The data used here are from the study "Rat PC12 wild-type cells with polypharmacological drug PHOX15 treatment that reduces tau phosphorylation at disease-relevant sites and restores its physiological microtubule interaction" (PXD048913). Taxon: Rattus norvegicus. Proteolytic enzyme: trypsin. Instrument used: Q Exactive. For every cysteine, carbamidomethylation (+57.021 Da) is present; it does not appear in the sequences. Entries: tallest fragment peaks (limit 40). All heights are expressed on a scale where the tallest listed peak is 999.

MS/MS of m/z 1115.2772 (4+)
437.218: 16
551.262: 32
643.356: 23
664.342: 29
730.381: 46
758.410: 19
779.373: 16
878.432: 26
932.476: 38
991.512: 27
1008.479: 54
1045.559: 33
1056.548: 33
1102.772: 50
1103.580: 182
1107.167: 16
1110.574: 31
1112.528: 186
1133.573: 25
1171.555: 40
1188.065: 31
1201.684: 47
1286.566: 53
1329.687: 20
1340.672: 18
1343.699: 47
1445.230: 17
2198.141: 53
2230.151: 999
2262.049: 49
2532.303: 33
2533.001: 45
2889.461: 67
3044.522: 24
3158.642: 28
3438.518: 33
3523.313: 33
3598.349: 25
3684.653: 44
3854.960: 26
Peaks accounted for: no ion series assigned
Ranking: no reliable match
Measured neutral mass: 4457.080 Da